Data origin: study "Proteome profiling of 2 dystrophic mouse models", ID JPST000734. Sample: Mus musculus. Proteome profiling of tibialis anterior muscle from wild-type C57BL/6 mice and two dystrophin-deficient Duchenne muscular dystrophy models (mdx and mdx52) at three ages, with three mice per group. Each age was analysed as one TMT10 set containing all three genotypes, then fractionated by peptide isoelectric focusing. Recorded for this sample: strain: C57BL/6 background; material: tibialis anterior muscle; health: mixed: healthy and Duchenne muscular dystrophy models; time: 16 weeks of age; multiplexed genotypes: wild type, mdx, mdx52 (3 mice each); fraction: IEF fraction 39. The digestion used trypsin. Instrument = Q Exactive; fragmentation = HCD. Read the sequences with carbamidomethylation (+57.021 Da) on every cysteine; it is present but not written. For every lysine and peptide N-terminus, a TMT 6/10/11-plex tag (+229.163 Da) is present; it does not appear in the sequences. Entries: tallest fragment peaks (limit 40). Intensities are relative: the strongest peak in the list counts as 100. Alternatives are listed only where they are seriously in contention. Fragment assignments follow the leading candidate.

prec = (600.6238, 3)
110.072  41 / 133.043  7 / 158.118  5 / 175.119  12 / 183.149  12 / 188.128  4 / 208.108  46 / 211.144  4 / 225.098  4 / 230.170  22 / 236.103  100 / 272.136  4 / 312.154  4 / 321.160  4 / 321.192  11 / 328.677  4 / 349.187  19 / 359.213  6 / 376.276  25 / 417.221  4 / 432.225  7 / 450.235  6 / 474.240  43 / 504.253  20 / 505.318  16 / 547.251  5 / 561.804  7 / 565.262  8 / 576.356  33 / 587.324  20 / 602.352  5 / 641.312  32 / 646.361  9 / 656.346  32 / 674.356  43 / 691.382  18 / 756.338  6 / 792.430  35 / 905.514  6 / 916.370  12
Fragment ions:
mz,ion
110.07,imm. H
133.04,imm. C(cam)
175.12,y1
183.15,PI-CO internal
211.14,PI internal
225.10,HS internal
230.17,whole tag
272.14,y2-NH3
312.15,y5-H2O^2
321.16,y5^2
359.21,b1
417.22,y3
474.24,b2
504.25,y4
587.32,b3
641.31,y5
646.36,a4
656.35,b4-H2O
674.36,b4
756.34,y6
916.37,y7
Shortlist: {"EDLSPICDHSQNR": 0.99}
Modifications: only the fixed ones
Molecular formula: C70[13C]4H119N22[15N]O27S
Intensity explained: 48%
Cleavages seen: 10 of 12
Measured neutral mass: 1798.850 Da
Order not shown by the fragments: P5-I6, Q11-N12